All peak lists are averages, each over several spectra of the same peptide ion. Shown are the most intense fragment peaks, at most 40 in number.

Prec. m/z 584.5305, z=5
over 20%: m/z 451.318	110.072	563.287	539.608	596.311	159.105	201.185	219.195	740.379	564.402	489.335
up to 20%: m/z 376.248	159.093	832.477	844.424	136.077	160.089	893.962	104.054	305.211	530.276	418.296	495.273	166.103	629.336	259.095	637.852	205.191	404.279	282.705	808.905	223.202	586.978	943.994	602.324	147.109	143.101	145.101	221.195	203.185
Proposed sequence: (+304.21)-IFTGHEFLDDHAVVIADGLIK(+304.21) (90%)
PTMs: an iTRAQ 8-plex tag on the N-terminus and an iTRAQ 8-plex tag on K21
Molecular formula: C121[13C]14H212N32[15N]2O37
Intensity explained: 55%
Cleavages seen: 9 of 20
From protein: N-acetylglucosamine-6-phosphate deacetylase (nagA, P0AF18)
Location: 9-29
Organism: Escherichia coli
Interpreted peaks: immonium H = 110.072 | y2++ = 282.705 | intact tag = 305.211 | b1 = 418.296 | y1 = 451.318 | b6++ = 495.273 | b11+++ = 539.608 | b12+++ = 563.287 | y2 = 564.402 | b13+++ = 596.311 | b14+++ = 629.336 | b10++ = 740.379 | b11++ = 808.905 | b12++ = 844.424 | b13++ = 893.962

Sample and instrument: Sample organism: Escherichia coli. Precursors were fragmented using HCD.